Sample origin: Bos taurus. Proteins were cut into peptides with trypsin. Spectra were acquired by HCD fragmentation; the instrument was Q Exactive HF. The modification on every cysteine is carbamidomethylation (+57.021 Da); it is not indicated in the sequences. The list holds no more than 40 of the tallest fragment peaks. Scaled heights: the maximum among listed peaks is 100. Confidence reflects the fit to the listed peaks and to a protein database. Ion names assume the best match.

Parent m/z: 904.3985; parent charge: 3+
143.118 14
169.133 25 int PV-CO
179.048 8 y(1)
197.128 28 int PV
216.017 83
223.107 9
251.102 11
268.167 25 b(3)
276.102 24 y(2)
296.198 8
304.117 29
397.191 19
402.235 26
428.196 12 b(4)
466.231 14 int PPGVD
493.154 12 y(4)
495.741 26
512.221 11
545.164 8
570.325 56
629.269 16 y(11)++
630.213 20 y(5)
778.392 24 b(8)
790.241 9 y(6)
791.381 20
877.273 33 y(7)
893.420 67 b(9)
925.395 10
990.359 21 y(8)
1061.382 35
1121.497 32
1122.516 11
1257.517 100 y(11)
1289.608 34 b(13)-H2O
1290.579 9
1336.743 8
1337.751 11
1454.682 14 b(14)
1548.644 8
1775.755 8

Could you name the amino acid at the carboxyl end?
It is cysteine (C).

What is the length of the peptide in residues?
The peptide is 25 residues long.

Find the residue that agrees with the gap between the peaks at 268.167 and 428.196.
The observed gap, 160.029, agrees with the residue mass of cysteine (C) with carbamidomethylation, 160.031.

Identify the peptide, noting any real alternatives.
LPGCPPGVDPMVSFPVALSCHCGPC
Match confidence: very high, 99%

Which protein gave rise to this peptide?
Lutropin subunit beta (LHB, P04651), residues 89 to 113.

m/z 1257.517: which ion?
The peak at m/z 1257.517 is y(11): the last 11 residues (PVALSCHCGPC), charge 1+.